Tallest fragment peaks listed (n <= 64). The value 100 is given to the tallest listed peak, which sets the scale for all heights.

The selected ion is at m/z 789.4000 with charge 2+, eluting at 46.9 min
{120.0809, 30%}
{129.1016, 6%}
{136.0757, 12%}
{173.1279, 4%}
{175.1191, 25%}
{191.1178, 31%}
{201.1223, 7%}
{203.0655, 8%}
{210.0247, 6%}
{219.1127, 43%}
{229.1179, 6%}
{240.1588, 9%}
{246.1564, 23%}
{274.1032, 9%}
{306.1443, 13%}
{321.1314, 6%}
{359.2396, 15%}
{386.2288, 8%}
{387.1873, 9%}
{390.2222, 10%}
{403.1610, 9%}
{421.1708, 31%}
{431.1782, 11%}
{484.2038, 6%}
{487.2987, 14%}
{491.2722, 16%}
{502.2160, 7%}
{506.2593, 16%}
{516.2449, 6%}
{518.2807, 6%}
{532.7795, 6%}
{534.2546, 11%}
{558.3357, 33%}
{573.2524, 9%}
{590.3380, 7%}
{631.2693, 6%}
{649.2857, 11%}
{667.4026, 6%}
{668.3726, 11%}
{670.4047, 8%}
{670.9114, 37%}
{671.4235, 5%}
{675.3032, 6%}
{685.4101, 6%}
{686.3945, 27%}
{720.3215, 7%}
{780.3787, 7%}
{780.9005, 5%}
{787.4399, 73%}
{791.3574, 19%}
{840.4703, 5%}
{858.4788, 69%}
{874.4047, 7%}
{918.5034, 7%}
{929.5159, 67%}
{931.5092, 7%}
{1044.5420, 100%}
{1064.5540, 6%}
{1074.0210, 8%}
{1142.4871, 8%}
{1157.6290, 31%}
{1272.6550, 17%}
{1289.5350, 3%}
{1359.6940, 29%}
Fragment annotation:
120.08 → imm(F)
175.12 → y1
191.12 → a2
201.12 → internal DL-CO
203.07 → internal SD
219.11 → b2
229.12 → internal DL
246.16 → y2
274.10 → internal ASD
306.14 → b3
359.24 → y3
387.19 → internal ASDL
403.16 → b4-H2O
421.17 → b4
431.18 → internal SDLD
487.30 → y4
506.26 → a5
516.24 → b5-H2O
534.25 → b5
558.34 → y5
631.27 → b6-H2O
649.29 → b6
686.39 → y6
720.32 → b7
787.44 → y7
791.36 → b8
840.47 → y8-H2O
858.48 → y8
929.52 → y9
1044.54 → y10
1157.63 → y11
1272.66 → y12
1359.69 → y13
Peptide: FASDLDAATQAQLAR
Posterior probability: 0.99
Alternative assignments: none
PTMs: none
Molecular formula: C67H108N20O24
Monoisotopic mass: 1576.7845 Da
Explained intensity: 76%
Bonds covered: 13 of 14
Taxon: Synechocystis sp.
Specificity: one end was not made by the enzyme
Order taken from the database: F1-A2

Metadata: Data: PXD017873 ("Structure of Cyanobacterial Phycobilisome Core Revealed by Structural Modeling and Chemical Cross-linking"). Sampled organism(s): Synechocystis sp. PCC 6803 substr. GT-S. The study aims to model the structure of the cyanobacterial phycobilisome core and its coupling to the photosystems. Isolated phycobilisome core preparations were cross-linked with an isotope-coded cross-linker, and the cross-links were identified by mass spectrometry. The cross-link restraints were combined with homology modeling. Experimental condition: treatment: BS3 chemical cross-linking. Proteolytic enzyme: trypsin. MS used: Q Exactive HF.